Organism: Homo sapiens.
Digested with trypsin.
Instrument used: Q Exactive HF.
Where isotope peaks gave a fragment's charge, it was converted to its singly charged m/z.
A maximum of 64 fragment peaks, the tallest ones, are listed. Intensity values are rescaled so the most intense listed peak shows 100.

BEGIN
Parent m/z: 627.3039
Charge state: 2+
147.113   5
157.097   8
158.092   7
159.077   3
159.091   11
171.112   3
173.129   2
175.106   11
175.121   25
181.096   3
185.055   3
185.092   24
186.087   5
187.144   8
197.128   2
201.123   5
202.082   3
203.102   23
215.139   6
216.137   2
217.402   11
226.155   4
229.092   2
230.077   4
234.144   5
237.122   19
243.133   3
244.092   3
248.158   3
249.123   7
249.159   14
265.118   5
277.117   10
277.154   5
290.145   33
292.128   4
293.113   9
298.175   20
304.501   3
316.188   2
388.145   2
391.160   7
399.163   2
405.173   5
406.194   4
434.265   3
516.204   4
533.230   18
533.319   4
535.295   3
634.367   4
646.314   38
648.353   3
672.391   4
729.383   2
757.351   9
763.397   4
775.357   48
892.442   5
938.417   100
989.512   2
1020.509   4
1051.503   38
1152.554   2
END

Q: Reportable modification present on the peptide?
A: No, nothing to report.

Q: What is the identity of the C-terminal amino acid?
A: That is arginine (R).

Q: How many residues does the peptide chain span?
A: A total of 10 residues.

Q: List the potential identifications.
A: TTIYEIQDDR
Match probability: 99%

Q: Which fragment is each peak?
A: 158.092 -> y1-NH3 | 175.106 -> a2 | 175.121 -> y1 | 185.092 -> b2-H2O | 187.144 -> int. TI-CO | 197.128 -> int. TI-H2O | 203.102 -> b2 | 215.139 -> int. TI | 243.133 -> int. EI | 244.092 -> int. QD | 249.159 -> int. IY-CO | 265.118 -> int. YE-CO | 277.154 -> int. IY | 290.145 -> y2 | 293.113 -> int. YE | 298.175 -> b3-H2O | 316.188 -> b3 | 388.145 -> y3-NH3 | 405.173 -> y3 | 406.194 -> int. IYE | 516.204 -> y4-NH3 | 533.230 -> y4 | 646.314 -> y5 | 757.351 -> y6-H2O | 775.357 -> y6 | 938.417 -> y7 | 1051.503 -> y8 | 1152.554 -> y9

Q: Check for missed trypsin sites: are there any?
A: The peptide contains none.